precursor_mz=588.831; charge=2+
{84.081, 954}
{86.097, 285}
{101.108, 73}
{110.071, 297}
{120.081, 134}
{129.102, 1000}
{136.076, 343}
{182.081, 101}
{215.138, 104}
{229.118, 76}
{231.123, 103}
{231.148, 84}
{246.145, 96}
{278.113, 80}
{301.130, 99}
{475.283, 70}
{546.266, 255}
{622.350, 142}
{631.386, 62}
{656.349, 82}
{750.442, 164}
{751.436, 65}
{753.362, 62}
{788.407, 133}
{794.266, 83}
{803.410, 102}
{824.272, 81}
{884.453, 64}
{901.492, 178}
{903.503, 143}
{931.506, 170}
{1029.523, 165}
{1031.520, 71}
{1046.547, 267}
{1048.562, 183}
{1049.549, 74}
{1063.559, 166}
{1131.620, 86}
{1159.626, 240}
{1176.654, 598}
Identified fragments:
  246.145 y2
  546.266 y4
  788.407 y6
  901.492 y7
  1048.562 y8
  631.386 b5
  931.506 b7
  229.118 y2-NH3
  884.453 y7-NH3
  1031.520 y8-NH3
  750.442 b6-H2O
  751.436 b6-NH3
  101.108 a1
  1176.654 precursor
  84.081 imm(K-NH3)
  86.097 imm(L/I)
  110.071 imm(H)
  120.081 imm(F)
  136.076 imm(Y)
Suggested sequence: KFLNKHYNL
Match probability: 0.99
Modifications: none
Molecular formula: C56H85N15O13
Measured neutral mass: 1175.647 Da

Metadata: Sample source (organism): Homo sapiens. Experimental condition: extract: MHC class I immunoprecipitated peptides. The analysis was done without digesting the sample with a protease. The instrument was orbitrap.